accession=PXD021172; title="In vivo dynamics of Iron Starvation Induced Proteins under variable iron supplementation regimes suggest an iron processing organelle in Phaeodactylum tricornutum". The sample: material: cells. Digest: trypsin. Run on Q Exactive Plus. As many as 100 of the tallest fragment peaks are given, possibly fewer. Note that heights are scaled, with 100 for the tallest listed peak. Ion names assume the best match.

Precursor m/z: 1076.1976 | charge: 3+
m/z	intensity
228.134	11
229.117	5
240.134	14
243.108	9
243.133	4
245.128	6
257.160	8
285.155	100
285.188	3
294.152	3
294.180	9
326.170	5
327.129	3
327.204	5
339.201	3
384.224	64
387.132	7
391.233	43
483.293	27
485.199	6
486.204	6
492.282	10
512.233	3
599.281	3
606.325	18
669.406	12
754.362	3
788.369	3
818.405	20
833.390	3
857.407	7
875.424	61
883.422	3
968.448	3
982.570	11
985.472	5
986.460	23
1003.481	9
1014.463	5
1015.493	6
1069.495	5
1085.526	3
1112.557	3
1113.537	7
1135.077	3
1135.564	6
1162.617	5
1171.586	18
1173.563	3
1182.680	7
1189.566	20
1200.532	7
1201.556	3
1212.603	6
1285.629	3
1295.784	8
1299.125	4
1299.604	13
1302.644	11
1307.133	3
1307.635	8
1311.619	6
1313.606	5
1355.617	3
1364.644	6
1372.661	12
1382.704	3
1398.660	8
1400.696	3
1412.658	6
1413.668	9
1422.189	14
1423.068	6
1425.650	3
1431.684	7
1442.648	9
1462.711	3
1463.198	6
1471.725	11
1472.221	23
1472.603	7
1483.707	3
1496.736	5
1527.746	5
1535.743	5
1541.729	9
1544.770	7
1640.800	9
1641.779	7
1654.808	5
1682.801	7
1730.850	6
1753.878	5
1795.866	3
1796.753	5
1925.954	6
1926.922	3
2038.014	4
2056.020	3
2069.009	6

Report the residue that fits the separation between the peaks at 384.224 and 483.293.
The spacing comes out at 99.069. That corresponds to valine (V), residue mass 99.068.

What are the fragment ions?
294.180 [y2], 391.233 [y3], 492.282 [y4], 606.325 [y5], 818.405 [y7], 875.424 [y8], 1003.481 [y9], 1189.566 [y10], 1302.644 [y11], 1431.684 [y12], 1544.770 [y13], 1730.850 [y15], 2056.020 [y18], 1135.077 [y20++], 1307.133 [y23++], 1372.661 [y24++], 1422.189 [y25++], 1471.725 [y26++], 1535.743 [y27++], 285.155 [b2], 384.224 [b3], 483.293 [b4], 1015.493 [b9], 1171.586 [b10], 1496.736 [b13], 1682.801 [b15], 2038.014 [b18], 1112.557 [b19++], 857.407 [y8-H2O], 985.472 [y9-H2O], 986.460 [y9-NH3], 1285.629 [y11-NH3], 1413.668 [y12-H2O], 1527.746 [y13-NH3], 1641.779 [y14-H2O], 1462.711 [y26-H2O++], 1463.198 [y26-NH3++], 833.390 [b15-NH3++], 257.160 [a2], 228.134 [int(QV)], 229.117 [int(LD)], 243.133 [int(IE)], 245.128 [int(PF)], 326.170 [int(PLD)], 327.129 [int(PDN)], 327.204 [int(QVV)], 512.233 [int(PLDAD)], 1472.221 [y26++ iso1]

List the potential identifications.
[+57.0215]-VQVVMNTEGRPLDADIELWQGPDNTPFK (0.90)